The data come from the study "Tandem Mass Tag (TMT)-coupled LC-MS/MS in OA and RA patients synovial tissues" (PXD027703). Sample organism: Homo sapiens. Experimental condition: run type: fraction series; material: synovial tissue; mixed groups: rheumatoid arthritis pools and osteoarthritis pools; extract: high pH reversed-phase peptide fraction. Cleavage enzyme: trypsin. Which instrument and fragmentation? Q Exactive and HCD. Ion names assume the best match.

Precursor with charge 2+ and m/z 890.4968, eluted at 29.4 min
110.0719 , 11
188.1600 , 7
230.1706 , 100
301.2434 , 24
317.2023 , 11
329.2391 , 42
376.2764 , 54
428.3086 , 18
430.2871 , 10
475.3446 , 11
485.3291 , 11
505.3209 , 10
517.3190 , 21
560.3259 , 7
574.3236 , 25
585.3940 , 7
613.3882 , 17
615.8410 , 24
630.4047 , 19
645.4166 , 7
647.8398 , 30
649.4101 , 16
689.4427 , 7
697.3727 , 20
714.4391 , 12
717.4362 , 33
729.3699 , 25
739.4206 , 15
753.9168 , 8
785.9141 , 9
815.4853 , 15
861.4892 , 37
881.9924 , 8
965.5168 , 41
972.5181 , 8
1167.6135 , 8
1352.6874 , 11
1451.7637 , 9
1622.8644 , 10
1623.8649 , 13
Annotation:
230.1706: tag ion
301.2434: a(1)
329.2391: b(1)
376.2764: y(1)
428.3086: b(2)
485.3291: b(3)
505.3209: y(2)
585.3940: a(4)
613.3882: b(4)
714.4391: b(5)
739.4206: y(4)
815.4853: b(6)
881.9924: p-NH3++
965.5168: y(6)
1167.6135: y(8)
1352.6874: y(10)
1451.7637: y(11)
Candidate peptides:
- [TMT6plex]-VVGQTTPESFEK[TMT6plex] 0.99
Modifications: a TMT 6/10/11-plex tag on the N-terminus and a TMT 6/10/11-plex tag on K12 | Cleavages seen: 9 of 11 | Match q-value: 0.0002 | Protein: A-kinase anchor protein 12 (AKAP12, Q02952) | Protein positions: 1111-1122 | Species: Homo sapiens | Neutral mass: 1778.979 Da | Order not shown by the fragments: P7-E8, S9-F10